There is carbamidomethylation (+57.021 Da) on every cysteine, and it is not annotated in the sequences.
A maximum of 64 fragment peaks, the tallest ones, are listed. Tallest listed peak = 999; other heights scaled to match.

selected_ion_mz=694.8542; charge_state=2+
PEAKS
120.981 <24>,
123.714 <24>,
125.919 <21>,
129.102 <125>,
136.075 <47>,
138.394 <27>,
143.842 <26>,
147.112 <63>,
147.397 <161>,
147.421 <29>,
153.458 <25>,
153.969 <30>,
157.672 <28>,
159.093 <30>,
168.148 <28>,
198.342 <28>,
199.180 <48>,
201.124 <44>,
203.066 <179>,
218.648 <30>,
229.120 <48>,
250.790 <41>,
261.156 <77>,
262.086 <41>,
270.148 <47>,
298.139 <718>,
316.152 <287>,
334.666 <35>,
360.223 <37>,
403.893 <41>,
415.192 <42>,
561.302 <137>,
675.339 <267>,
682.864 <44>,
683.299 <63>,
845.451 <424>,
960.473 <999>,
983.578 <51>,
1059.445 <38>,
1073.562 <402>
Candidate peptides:
1. DSLIDGLNSNVNK - 99%
Modified residues: none; Elemental formula: C57H97N17O23; Theoretical neutral mass: 1387.6943 Da; Precursor error: -0.3 ppm; Matched intensity: 79%; Cleavages seen: 9 of 12; Protein match: Thyroid receptor-interacting protein 11-like isoform X1 (LOC113505488, A0A7E5WV30); Location: 806-818; Observed mass: 1387.694 Da; Order not shown by the fragments: D1-S2, G6-L7, S9-N10
Matched peaks:
147.112 y1
261.156 y2
360.223 y3
561.302 y5
675.339 y6
845.451 y8
960.473 y9
1073.562 y10
203.066 b2
316.152 b3
129.102 y1-H2O
298.139 b3-H2O
201.124 int SL
229.120 int ID
415.192 int NSNV

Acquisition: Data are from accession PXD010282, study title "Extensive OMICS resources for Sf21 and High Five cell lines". The study covers Spodoptera frugiperda and Trichoplusia ni. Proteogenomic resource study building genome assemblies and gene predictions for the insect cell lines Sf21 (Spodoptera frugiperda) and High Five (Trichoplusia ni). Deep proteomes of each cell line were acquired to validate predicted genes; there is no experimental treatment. The sample: strain: High Five; material: cells; extract: tryptic peptides, high pH reversed-phase prefractionated; method: MaxQuant Andromeda peak list, HCD FTMS. The proteins were cleaved with trypsin. Note that fragments of known charge are reported as if singly charged.